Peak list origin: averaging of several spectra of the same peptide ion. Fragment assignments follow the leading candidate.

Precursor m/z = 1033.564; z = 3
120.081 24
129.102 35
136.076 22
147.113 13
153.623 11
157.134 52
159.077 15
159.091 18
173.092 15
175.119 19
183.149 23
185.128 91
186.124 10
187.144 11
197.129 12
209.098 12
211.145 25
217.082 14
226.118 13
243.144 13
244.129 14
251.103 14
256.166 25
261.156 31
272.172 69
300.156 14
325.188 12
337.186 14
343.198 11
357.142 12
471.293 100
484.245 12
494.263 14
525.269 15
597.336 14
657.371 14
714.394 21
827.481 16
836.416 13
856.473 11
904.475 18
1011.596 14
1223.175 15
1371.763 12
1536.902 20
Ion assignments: 147.113 y1 | 261.156 y2 | 471.293 y4 | 657.371 y5 | 714.394 y6 | 827.481 y7 | 1011.596 y9 | 1536.902 y14 | 185.128 b2 | 256.166 b3 | 129.102 y1-H2O | 243.144 y2-H2O | 244.129 y2-NH3 | 525.269 b6-H2O | 157.134 a2 | 173.092 int AT | 183.149 int PI-CO | 186.124 int GK | 211.145 int PI | 217.082 int TN(deam) | 300.156 int N(deam)AI | 325.188 int PIN | 597.336 int PIMAIA | 120.081 immonium F | 159.091 immonium W
Putative IDs:
* IAATN(deam)AISDIFAMGGKPIMAIAILGWPINK - probable
Theoretical neutral mass: 3097.6708 Da; Bond coverage: 10 of 29; Protein: Selenide, water dikinase (selD, P16456); Residues: 83-112; Species: Escherichia coli; Residues whose order the peaks leave open: I1-A2, T4-K16, P17-I21, A22-I23, P27-I28

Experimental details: The sample was prepared from Escherichia coli. Fragmentation was done with HCD.